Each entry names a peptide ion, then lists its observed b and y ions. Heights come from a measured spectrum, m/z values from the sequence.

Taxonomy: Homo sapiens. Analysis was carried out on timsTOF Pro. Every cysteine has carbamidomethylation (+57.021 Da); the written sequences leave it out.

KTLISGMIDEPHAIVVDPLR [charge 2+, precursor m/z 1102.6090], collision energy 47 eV
385.256 57 y3
456.318 78 b4
543.350 95 b5
698.420 60 y6
731.412 85 b7
844.496 60 b8
1019.600 50 y9
1088.566 67 b10
1116.652 100 y10
1245.695 27 y11
1473.806 53 y13

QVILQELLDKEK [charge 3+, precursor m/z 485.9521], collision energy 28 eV
341.218 65 b3
404.250 62 y3
519.277 100 y4
558.319 78 y9(2+)
632.361 65 y5
711.404 91 b6
745.445 33 y6
874.488 49 y7
1002.547 10 y8

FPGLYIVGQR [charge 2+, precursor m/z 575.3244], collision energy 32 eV
245.128 27 b2
302.150 27 b3
360.199 47 y3
415.234 35 b4
459.267 70 y4
572.352 100 y5
578.297 22 b5
691.381 22 b6
735.415 78 y6
790.450 27 b7
848.499 24 y7
905.520 96 y8
975.530 10 b9
1002.573 16 y9